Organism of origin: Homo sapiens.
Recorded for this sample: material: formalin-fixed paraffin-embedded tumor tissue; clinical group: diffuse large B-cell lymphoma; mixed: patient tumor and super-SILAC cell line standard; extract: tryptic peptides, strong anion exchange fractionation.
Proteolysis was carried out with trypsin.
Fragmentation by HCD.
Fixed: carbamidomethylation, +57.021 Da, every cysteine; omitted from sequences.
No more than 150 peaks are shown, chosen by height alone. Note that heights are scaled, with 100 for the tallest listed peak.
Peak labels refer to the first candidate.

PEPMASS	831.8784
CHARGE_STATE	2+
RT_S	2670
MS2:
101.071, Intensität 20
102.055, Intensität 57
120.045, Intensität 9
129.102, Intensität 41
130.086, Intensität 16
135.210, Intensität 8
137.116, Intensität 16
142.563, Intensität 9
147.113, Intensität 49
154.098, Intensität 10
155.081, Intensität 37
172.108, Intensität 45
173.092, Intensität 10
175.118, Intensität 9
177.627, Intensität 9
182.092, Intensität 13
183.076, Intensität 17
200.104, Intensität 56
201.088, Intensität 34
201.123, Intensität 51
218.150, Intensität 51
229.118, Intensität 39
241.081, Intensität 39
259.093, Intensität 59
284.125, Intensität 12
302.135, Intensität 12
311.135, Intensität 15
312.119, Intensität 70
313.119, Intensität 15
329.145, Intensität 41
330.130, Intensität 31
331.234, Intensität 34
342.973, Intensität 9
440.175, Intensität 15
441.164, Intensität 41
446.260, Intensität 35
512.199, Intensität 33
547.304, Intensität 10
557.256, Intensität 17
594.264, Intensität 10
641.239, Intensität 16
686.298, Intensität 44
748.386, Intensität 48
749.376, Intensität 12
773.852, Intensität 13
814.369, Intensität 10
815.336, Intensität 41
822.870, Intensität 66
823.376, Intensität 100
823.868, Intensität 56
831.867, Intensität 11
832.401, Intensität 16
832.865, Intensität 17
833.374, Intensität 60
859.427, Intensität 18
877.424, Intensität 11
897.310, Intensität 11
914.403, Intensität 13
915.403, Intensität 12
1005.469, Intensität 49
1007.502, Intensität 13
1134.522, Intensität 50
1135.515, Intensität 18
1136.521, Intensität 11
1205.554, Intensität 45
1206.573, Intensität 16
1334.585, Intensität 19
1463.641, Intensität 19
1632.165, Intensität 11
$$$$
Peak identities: 823.376 [precursor-NH3²⁺]; 312.119 [b_3-NH3]; 822.870 [precursor-H2O²⁺]; 259.093 [EE internal]; 102.055 [E immonium]; 200.104 [b_2]; 201.123 [y_2-NH3]; 218.150 [y_2]; 1134.522 [y_10]; 1005.469 [y_9]; 147.113 [y_1]; 748.386 [y_7]; 172.108 [a_2]; 1205.554 [y_11]; 129.102 [y_1-H2O]; 441.164 [b_4-NH3]; 329.145 [b_3]; 229.118 [N[Deamidated]L internal]; 241.081 [EE-H2O internal]; 446.260 [y_4]; 201.088 [AE internal]; 331.234 [y_3]; 512.199 [b_5-NH3]; 330.130 [AEE internal]; 101.071 [a_1]; 1463.641 [y_13]; 1334.585 [y_12]; 859.427 [y_8-NH3]; 183.076 [b_2-NH3]; 130.086 [y_1-NH3]; 641.239 [b_6-NH3]; 440.175 [b_4-H2O]; 313.119 [b_3-NH3 M+1]; 311.135 [b_3-H2O]; 182.092 [b_2-H2O]; 547.304 [y_5]; 173.092 [AE-CO internal]
Ranked matches:
  QAEEAEEQSNTN[Deamidated]LAK [very strong]
Modifications: deamidation on N12
Chemical formula: C66H107N19O31
Calculated mass: 1661.7380 Da
Intensity explained: 71%
Backbone bonds with an ion: 11 of 14
From protein: Myosin-2 (MYH2, Q9UKX2)
Protein's organism: Homo sapiens
Precursor neutral mass: 1661.742 Da